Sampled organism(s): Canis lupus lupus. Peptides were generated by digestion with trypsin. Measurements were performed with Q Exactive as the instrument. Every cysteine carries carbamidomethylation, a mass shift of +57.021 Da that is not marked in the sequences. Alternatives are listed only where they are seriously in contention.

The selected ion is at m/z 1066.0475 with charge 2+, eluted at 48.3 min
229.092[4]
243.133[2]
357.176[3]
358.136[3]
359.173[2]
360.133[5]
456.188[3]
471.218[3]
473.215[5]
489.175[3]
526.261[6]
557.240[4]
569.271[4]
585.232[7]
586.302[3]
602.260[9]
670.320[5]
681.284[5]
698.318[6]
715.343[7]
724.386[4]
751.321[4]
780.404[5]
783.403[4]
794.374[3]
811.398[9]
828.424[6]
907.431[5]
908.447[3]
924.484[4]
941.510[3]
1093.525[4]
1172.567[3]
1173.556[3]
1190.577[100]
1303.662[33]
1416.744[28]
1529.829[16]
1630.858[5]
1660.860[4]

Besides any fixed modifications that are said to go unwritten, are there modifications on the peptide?
None to report.

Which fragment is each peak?
NN internal = 229.092, b2 = 243.133, b3 = 357.176, ENN internal = 358.136, NML internal = 359.173, NNM internal = 360.133, b4 = 471.218, NNML internal = 473.215, ENNM internal = 489.175, b5-NH3 = 585.232, b5 = 602.260, b6-NH3 = 698.318, b6 = 715.343, y7 = 751.321, b7-NH3 = 811.398, b7 = 828.424, y8 = 907.431, b8-NH3 = 924.484, b8 = 941.510, y10 = 1093.525, y11-H2O = 1172.567, y11-NH3 = 1173.556, y11 = 1190.577, y12 = 1303.662, y13 = 1416.744, y14 = 1529.829, y15 = 1660.860

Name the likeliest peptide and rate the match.
LENNMLLLPSVRPQDAGTY - confident, 99%

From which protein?
Basement membrane-specific heparan sulfate proteoglycan core protein (HSPG2, A0A8C0RAX9), residues 3572 to 3590 (other genes whose proteins hold it: 1).

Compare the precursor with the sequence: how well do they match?
The mass error is +1.2 ppm, as the calculated m/z is 1066.0462.